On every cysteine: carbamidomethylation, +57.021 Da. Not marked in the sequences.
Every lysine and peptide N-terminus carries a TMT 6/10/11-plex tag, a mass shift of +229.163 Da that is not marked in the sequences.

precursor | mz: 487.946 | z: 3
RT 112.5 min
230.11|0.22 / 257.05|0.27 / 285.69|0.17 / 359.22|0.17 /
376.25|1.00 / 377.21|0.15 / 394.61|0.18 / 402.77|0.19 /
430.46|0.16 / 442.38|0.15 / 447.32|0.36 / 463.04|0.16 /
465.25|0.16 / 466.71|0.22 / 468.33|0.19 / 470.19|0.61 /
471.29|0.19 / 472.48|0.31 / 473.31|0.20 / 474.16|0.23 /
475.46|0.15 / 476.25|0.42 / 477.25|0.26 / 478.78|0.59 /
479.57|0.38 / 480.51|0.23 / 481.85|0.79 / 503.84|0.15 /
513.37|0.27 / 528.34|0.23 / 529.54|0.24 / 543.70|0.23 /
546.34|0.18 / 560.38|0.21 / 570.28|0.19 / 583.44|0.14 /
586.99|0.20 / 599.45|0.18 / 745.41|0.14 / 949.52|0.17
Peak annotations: 376.25 = y1 +K, 513.37 = y2 +H, 570.28 = y3 +G, 285.69 = y3++, 402.77 = y5++ +SF, 745.41 = b4, 949.52 = b6 +FG, 475.46 = b6++, 359.22 = b1 or y4++, 481.85 = p-H2O+++, 377.21 = y1 iso1
Sequences that fit:
* EWLSFGHK | likely
* EWISFGHK | long shot
Mass alone cannot separate the I and L versions.
Precursor neutral mass: 1460.816 Da

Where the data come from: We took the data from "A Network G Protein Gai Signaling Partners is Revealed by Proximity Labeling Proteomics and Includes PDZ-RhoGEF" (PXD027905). The sample was taken from Homo sapiens. The proteins had been digested by trypsin. Precursors were fragmented using CID; instrument: Orbitrap Fusion. Fragments were measured at unit resolution, so match them within 0.5 m/z.